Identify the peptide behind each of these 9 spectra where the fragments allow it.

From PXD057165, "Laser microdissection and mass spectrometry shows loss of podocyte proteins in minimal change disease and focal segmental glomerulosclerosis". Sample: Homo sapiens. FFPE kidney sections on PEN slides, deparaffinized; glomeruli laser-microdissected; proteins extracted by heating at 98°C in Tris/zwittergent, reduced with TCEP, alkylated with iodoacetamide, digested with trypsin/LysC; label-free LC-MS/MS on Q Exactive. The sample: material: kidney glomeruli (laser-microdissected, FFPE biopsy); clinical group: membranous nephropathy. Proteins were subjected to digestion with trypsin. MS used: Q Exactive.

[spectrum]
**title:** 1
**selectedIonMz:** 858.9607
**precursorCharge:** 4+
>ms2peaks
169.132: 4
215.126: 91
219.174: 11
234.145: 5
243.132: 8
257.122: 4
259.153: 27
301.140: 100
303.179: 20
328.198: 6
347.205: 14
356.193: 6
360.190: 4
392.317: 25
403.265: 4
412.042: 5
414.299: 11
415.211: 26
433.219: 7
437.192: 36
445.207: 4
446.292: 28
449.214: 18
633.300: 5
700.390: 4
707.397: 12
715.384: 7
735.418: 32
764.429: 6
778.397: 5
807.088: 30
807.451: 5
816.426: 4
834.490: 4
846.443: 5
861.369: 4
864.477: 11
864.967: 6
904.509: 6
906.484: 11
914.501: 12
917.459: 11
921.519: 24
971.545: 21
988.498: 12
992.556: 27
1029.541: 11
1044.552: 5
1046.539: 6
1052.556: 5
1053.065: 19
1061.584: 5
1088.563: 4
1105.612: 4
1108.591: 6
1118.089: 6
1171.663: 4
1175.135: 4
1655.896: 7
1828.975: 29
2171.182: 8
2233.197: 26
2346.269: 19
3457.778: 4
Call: VGAGAPVYMAAVLEYLTAEILELAGNAARDNK[Methyl]K - 0.30
Marked peaks: 328.198: a5, 356.193: b5, 403.265: y3, 707.397: y13²⁺, 715.384: b8, 914.501: y17²⁺, 917.459: b10, 988.498: b11, 1052.556: y19²⁺, 1108.591: y20-NH3²⁺, 1171.663: y11, 1655.896: y15, 2233.197: y20, 2346.269: y21

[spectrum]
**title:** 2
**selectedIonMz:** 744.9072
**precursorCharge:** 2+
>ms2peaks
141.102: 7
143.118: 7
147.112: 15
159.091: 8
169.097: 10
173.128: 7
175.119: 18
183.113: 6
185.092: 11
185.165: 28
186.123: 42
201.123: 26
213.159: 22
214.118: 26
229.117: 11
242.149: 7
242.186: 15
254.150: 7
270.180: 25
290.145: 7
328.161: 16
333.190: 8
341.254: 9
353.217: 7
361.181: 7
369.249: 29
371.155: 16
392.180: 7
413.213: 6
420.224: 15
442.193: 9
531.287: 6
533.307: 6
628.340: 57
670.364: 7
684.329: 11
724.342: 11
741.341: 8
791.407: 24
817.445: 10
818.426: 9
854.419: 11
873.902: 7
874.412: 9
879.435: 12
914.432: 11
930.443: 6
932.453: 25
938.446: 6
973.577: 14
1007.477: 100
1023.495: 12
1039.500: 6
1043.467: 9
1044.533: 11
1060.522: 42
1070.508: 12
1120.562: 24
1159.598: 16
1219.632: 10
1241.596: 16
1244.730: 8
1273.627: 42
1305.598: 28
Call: K[Formyl]LVIPSELGYGER - 0.40
Marked peaks: 175.119: y1, 242.186: a2, 270.180: b2, 341.254: a3, 361.181: y3, 369.249: b3, 1007.477: y9, 1120.562: y10, 1219.632: y11

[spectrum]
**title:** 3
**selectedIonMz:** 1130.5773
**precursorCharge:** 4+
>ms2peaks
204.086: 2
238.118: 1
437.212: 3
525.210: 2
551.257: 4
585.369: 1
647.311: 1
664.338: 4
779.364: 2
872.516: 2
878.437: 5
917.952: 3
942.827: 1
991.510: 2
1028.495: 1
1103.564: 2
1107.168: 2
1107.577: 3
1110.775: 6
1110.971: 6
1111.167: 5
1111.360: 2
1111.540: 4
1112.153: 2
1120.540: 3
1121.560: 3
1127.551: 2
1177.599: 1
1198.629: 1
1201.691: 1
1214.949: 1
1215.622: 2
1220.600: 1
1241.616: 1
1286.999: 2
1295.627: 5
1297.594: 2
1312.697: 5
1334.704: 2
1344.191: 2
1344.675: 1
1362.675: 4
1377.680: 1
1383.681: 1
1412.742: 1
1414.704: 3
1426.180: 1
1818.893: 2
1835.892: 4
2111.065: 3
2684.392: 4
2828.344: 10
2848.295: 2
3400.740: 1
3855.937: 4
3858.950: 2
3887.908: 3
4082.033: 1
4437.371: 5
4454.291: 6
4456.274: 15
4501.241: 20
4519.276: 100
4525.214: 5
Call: unidentified

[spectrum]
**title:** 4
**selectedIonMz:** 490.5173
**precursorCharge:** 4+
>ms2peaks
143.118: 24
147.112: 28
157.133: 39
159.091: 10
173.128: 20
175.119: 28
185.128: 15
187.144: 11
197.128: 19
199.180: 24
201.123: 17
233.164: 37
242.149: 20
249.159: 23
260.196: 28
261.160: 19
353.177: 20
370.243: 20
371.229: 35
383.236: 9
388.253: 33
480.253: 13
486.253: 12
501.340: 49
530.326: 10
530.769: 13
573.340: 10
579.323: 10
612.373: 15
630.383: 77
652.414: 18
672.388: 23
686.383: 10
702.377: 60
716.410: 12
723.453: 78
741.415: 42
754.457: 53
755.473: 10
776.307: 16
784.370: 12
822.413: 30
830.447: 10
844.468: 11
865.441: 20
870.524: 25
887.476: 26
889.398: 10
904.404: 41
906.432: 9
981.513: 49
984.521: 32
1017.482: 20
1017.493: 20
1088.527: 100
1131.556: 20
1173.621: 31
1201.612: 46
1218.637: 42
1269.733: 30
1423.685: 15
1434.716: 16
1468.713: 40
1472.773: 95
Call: ALK[Methyl]DEEKMELQEIQLK - 0.35 or ALKDEEK[Methyl]MELQEIQLK - 0.35 or ALKDE[Methyl]EKMELQEIQLK - 0.05 or ALKDEE[Methyl]KMELQEIQLK - 0.05
Marked peaks under the best match: 147.112: y1, 157.133: a2, 185.128: b2, 260.196: y2, 370.243: y3-H2O, 371.229: y3-NH3, 388.253: y3, 501.340: y4, 612.373: y5-H2O, 630.383: y5, 741.415: y6-NH3, 1088.527: b9, 1173.621: a10, 1201.612: b10

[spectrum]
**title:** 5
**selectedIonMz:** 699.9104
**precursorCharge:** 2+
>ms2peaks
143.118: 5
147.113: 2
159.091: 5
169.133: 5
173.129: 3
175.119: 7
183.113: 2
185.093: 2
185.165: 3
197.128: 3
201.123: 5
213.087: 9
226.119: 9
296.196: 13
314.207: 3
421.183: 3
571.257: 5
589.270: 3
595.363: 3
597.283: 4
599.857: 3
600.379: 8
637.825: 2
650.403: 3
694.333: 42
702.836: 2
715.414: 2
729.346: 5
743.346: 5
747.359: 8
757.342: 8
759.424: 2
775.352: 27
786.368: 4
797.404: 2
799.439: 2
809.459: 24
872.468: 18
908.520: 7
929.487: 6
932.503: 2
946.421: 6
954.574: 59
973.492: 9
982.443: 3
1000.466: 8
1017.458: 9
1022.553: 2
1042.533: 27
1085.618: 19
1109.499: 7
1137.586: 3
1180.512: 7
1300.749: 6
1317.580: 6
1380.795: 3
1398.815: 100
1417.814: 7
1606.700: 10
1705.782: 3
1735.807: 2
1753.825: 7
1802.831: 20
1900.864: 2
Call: VTIMPK[Methyl]DIQLAR - 0.85
Calculated mass: 1397.8065 Da; Mass error: -0.1 ppm; Intensity explained: 38%; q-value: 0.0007
Marked peaks: 173.129: a2, 175.119: y1, 183.113: b2-H2O, 201.123: b2, 296.196: b3-H2O, 314.207: b3, 599.857: y10²⁺, 600.379: y5, 715.414: y6, 799.439: b7, 954.574: y8, 1085.618: y9, 1398.815: parent

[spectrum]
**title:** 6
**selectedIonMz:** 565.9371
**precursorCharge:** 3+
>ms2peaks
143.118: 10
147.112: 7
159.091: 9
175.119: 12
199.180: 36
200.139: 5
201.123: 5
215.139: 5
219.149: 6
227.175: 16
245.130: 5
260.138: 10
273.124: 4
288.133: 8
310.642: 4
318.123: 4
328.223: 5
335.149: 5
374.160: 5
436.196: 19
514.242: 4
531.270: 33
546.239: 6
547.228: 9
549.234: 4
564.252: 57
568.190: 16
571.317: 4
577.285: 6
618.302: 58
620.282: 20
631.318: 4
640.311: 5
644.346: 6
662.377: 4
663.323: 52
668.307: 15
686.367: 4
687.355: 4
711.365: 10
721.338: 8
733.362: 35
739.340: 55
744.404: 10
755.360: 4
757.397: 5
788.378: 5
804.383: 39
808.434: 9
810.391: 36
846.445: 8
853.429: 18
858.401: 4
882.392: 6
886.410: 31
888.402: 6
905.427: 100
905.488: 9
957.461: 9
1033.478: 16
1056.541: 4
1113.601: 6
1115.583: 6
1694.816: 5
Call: GK[Methyl]MSSYAFFVQTC[Carbamidomethyl]R - 0.85
Calculated mass: 1694.7909 Da; Mass error: -0.8 ppm; Intensity explained: 37%; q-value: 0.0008
Marked peaks: 175.119: y1, 200.139: b2, 318.123: y2-NH3, 335.149: y2, 436.196: y3, 546.239: y4-H2O, 547.228: y4-NH3, 564.252: y4, 640.311: a6, 663.323: y5, 668.307: b6, 721.338: b7-H2O, 739.340: b7, 810.391: y6, 886.410: b8, 957.461: y7, 1033.478: b9

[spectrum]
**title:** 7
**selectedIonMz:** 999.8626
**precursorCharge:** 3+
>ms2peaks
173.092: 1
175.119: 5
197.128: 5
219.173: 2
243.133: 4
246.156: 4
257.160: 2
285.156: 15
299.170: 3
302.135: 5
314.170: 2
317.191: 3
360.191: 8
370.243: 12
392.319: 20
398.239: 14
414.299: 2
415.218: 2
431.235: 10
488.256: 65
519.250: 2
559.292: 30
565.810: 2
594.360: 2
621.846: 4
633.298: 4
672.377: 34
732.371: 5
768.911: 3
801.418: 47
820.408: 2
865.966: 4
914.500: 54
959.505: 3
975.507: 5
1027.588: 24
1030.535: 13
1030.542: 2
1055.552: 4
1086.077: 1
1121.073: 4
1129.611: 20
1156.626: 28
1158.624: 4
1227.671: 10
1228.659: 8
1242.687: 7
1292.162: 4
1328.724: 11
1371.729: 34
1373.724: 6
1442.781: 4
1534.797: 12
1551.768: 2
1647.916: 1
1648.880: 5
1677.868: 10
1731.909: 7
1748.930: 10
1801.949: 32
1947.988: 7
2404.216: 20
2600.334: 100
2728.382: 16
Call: none found

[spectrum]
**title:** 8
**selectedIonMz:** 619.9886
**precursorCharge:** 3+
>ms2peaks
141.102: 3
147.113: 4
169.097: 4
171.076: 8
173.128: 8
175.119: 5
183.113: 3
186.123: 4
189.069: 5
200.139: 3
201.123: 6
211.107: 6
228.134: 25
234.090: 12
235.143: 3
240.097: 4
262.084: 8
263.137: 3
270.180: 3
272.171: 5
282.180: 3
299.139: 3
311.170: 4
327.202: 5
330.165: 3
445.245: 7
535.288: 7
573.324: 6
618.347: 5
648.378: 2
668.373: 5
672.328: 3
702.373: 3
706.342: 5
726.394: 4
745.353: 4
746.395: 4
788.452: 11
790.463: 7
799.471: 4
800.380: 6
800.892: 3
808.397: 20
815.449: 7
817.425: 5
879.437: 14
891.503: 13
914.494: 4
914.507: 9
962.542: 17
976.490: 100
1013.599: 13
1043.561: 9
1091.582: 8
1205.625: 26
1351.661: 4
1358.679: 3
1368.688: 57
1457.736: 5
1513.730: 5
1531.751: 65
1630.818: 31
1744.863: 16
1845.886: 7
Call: INVYYNEATGGK[Methyl]YVPR - 0.85
Calculated mass: 1856.9421 Da; Mass error: +1.0 ppm; Intensity explained: 47%; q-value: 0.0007
Marked peaks: 175.119: y1, 186.123: y3²⁺, 200.139: a2, 211.107: b2-NH3, 228.134: b2, 235.143: internal VY-CO, 263.137: internal VY, 272.171: y2, 327.202: b3, 790.463: y7, 891.503: y8, 962.542: y9, 1091.582: y10, 1205.625: y11, 1351.661: y12-NH3, 1368.688: y12, 1513.730: y13-H2O, 1531.751: y13, 1630.818: y14, 1744.863: y15

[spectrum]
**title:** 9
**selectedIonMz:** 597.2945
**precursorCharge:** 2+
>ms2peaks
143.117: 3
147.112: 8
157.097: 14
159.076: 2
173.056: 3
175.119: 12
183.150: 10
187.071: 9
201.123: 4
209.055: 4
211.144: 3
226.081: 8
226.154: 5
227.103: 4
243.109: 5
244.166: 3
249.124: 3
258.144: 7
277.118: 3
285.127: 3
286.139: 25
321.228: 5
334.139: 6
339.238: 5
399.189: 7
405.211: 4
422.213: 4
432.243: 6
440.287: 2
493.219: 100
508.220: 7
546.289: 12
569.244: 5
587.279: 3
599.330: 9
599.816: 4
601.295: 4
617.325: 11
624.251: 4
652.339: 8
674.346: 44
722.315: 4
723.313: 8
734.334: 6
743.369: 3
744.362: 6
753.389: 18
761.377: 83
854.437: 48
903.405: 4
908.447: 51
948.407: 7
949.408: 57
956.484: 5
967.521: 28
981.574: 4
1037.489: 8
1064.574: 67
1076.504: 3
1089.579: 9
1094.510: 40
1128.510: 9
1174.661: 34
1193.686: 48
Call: VGEFSGANK[Formyl]EK - 0.90
Calculated mass: 1192.5724 Da; Mass error: +1.7 ppm; Intensity explained: 35%; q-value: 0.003
Marked peaks: 147.112: y1, 157.097: b2, 243.109: internal GAN, 258.144: a3, 286.139: b3, 334.139: internal GEF, 432.243: y3, 546.289: y4, 617.325: y5, 674.346: y6, 743.369: y7-H2O, 761.377: y7, 908.447: y8, 1037.489: y9, 1076.504: y10-H2O, 1094.510: y10